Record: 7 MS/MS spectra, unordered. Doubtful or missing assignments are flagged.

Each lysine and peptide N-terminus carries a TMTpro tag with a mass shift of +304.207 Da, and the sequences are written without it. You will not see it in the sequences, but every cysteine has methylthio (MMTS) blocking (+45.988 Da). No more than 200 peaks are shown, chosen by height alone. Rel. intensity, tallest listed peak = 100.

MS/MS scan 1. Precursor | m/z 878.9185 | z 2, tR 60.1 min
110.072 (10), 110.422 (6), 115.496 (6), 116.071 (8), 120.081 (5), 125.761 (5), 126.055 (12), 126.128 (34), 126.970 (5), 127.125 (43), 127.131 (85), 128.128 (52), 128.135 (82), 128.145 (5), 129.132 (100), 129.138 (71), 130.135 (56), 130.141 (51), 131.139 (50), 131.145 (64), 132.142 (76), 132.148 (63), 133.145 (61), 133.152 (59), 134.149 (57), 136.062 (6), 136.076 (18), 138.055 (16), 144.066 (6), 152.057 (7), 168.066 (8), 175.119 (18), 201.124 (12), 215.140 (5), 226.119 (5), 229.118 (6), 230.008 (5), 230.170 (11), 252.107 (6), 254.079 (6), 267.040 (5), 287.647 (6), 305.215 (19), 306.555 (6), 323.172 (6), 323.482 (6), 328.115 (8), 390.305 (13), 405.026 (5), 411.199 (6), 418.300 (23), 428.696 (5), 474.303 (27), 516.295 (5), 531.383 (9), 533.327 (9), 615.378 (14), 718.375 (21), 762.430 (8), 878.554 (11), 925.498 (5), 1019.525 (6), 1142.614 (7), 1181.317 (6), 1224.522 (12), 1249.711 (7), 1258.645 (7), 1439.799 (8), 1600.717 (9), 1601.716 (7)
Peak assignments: {"126.128": "reporter ion", "127.125": "reporter ion", "127.131": "reporter ion", "128.128": "reporter ion", "128.135": "reporter ion", "129.132": "reporter ion", "129.138": "reporter ion", "130.135": "reporter ion", "130.141": "reporter ion", "131.139": "reporter ion", "131.145": "reporter ion", "132.142": "reporter ion", "132.148": "reporter ion", "133.145": "reporter ion", "133.152": "reporter ion", "134.149": "reporter ion", "175.119": "y1", "305.215": "intact tag", "390.305": "a1", "418.300": "b1", "474.303": "y4", "533.327": "b2", "718.375": "y6", "1224.522": "y10"}
Best candidate: LDLCEDEDVSIR (0.70)

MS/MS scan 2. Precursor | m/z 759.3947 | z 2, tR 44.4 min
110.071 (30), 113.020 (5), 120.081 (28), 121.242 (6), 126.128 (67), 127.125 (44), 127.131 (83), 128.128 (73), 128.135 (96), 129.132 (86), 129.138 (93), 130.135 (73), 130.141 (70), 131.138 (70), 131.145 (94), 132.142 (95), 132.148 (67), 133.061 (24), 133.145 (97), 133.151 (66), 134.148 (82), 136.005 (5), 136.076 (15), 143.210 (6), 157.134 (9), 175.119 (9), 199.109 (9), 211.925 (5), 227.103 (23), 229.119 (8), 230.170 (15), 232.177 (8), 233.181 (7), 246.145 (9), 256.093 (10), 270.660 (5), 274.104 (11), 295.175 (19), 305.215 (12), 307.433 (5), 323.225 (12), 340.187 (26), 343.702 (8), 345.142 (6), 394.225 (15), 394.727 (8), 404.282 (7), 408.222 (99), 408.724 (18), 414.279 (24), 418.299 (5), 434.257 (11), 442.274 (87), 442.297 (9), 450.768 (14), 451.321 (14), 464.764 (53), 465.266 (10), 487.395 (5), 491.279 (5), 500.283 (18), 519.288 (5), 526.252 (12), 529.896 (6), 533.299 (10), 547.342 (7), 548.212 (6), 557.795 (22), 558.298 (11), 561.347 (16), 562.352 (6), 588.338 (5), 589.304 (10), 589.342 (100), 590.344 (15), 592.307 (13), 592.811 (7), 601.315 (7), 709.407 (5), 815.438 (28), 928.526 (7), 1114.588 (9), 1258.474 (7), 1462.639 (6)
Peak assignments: {"110.071": "imm. H", "120.081": "imm. F", "126.128": "reporter ion", "127.125": "reporter ion", "127.131": "reporter ion", "128.128": "reporter ion", "128.135": "reporter ion", "129.132": "reporter ion", "129.138": "reporter ion", "130.135": "reporter ion", "130.141": "reporter ion", "131.138": "reporter ion", "131.145": "reporter ion", "132.142": "reporter ion", "132.148": "reporter ion", "133.145": "reporter ion", "133.151": "reporter ion", "134.148": "reporter ion", "199.109": "internal PE-28", "227.103": "internal PE", "229.119": "y2-17", "246.145": "y2", "256.093": "internal ADS-18", "274.104": "internal ADS", "305.215": "intact tag", "340.187": "internal PEL", "345.142": "internal ADSA", "414.279": "a1", "442.274": "b1", "464.764": "b5(2+)", "465.266": "b5(2+) iso1", "491.279": "b6-18(2+)", "500.283": "b6(2+)", "526.252": "internal PELAD", "557.795": "b7(2+)", "558.298": "b7(2+) iso1", "561.347": "a2", "562.352": "a2 iso1", "589.342": "b2", "590.344": "b2 iso1", "592.307": "b8-18(2+)", "592.811": "b8-18(2+) iso1", "601.315": "b8(2+)", "815.438": "b4", "928.526": "b5", "1114.588": "b7"}
Best candidate: HFPELADSAIN (0.99)

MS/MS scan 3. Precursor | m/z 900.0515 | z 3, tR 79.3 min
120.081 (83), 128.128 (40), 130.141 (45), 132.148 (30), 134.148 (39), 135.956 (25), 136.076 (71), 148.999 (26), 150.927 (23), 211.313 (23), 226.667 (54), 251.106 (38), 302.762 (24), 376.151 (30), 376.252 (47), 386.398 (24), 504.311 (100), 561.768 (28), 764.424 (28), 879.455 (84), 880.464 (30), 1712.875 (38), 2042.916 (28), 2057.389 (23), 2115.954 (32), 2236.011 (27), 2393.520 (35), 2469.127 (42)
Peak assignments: {"120.081": "imm. F", "128.128": "reporter ion", "130.141": "reporter ion", "132.148": "reporter ion", "134.148": "reporter ion", "136.076": "imm. Y", "251.106": "y2", "376.151": "internal PYD", "376.252": "b1", "504.311": "b2", "764.424": "b4", "879.455": "b5", "880.464": "b5 iso1"}
Best candidate: AQPYDPNFYDETYDYGGFTM (0.90)

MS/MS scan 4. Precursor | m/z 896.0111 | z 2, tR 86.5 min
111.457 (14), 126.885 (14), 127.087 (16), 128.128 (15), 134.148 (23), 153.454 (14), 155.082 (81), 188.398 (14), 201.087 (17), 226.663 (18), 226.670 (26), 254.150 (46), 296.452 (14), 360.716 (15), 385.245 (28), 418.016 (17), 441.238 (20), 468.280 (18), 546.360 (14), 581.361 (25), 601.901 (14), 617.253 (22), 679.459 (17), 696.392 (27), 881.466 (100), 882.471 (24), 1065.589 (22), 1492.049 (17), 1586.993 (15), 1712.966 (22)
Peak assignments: {"128.128": "reporter ion", "134.148": "reporter ion", "254.150": "internal VPG", "385.245": "y4", "468.280": "b1", "581.361": "b2", "696.392": "b3", "881.466": "b5", "882.471": "b5 iso1", "1065.589": "b7"}
Best candidate: YIDQGIAELVPGVL (0.90)

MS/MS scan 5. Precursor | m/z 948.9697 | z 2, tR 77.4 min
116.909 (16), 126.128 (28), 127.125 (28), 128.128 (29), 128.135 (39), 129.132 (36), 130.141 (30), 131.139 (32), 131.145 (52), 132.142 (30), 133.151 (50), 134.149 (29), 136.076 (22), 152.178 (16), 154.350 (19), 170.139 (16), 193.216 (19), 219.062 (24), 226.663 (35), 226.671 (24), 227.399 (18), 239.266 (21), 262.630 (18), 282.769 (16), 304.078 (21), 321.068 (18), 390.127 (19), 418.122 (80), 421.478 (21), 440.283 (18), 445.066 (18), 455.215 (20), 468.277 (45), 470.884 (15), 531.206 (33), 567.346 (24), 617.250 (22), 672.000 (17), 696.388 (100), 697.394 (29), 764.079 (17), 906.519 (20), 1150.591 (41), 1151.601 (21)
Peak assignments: {"126.128": "reporter ion", "127.125": "reporter ion", "128.128": "reporter ion", "128.135": "reporter ion", "129.132": "reporter ion", "130.141": "reporter ion", "131.139": "reporter ion", "131.145": "reporter ion", "132.142": "reporter ion", "133.151": "reporter ion", "134.149": "reporter ion", "136.076": "imm. Y", "304.078": "internal PCG", "321.068": "internal CGN", "418.122": "internal PCGN", "440.283": "a1", "455.215": "internal PIED", "468.277": "b1", "531.206": "internal PCGNI", "567.346": "b2", "696.388": "b3", "697.394": "b3 iso1", "906.519": "b5", "1150.591": "b7", "1151.601": "b7 iso1"}
Best candidate: YVEPIEDVPCGNIV (0.75)

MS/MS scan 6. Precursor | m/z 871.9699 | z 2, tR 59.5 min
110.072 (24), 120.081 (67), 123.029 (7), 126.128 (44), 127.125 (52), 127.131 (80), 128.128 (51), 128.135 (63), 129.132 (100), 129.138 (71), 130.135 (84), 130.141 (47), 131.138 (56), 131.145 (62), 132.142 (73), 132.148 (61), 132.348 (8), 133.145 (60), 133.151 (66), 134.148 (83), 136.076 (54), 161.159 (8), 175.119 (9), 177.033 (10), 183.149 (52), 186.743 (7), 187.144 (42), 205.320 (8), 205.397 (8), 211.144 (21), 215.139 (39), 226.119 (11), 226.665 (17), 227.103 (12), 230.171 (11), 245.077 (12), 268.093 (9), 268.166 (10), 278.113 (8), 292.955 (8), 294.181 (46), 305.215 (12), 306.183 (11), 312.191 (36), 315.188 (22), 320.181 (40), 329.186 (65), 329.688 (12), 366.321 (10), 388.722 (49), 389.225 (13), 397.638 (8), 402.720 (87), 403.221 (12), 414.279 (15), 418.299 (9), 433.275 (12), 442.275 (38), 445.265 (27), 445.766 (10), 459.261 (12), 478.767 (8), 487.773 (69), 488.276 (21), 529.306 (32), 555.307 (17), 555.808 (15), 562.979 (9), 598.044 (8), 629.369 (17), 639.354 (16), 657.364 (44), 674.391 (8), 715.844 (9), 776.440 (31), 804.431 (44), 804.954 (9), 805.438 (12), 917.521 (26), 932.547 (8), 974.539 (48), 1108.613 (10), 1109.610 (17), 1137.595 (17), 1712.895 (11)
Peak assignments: {"110.072": "imm. H", "120.081": "imm. F", "126.128": "reporter ion", "127.125": "reporter ion", "127.131": "reporter ion", "128.128": "reporter ion", "128.135": "reporter ion", "129.132": "reporter ion", "129.138": "reporter ion", "130.135": "reporter ion", "130.141": "reporter ion", "131.138": "reporter ion", "131.145": "reporter ion", "132.142": "reporter ion", "132.148": "reporter ion", "133.145": "reporter ion", "133.151": "reporter ion", "134.148": "reporter ion", "136.076": "imm. Y", "294.181": "internal PIT-18", "305.215": "intact tag", "312.191": "internal PIT", "414.279": "a1", "442.275": "b1", "478.767": "b6-18(2+)", "487.773": "b6(2+)", "488.276": "b6(2+) iso1", "529.306": "b2", "629.369": "a3", "639.354": "b3-18", "657.364": "b3", "776.440": "a4", "804.431": "b4", "805.438": "b4 iso1", "917.521": "b5", "974.539": "b6", "1109.610": "a7", "1137.595": "b7"}
Best candidate: HSQFIGYPITLY (0.85); HSQFLGYPITLY (0.15)

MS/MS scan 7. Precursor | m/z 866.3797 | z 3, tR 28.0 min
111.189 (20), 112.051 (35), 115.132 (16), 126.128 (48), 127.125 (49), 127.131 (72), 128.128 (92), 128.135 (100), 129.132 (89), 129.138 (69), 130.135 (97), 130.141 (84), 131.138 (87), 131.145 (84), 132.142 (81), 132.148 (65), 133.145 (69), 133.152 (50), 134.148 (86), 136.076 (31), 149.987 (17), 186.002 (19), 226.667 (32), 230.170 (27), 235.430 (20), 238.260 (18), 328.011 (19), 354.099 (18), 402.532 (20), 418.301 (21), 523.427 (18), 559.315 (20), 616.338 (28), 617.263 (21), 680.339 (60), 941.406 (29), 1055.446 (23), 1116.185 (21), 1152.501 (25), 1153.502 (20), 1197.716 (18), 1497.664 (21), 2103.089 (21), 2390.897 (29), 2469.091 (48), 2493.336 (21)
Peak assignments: {"126.128": "reporter ion", "127.125": "reporter ion", "127.131": "reporter ion", "128.128": "reporter ion", "128.135": "reporter ion", "129.132": "reporter ion", "129.138": "reporter ion", "130.135": "reporter ion", "130.141": "reporter ion", "131.138": "reporter ion", "131.145": "reporter ion", "132.142": "reporter ion", "132.148": "reporter ion", "133.145": "reporter ion", "133.152": "reporter ion", "134.148": "reporter ion", "136.076": "imm. Y", "559.315": "b3-64", "616.338": "b4-64", "680.339": "b4", "941.406": "y11", "1055.446": "y13", "1152.501": "y14", "1153.502": "y14 iso1"}
Best candidate: NM(+15.99)GGPYGGGNYGPGGSGGSGGYGGRS (0.60)

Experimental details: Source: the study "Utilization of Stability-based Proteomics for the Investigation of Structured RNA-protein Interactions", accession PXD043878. The biological source of the sample is Homo sapiens. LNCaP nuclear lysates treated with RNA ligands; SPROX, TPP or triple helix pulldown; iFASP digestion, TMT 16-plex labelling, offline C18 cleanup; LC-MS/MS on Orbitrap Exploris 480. Digestion was done with trypsin. Acquisition: HCD on Orbitrap Exploris 480.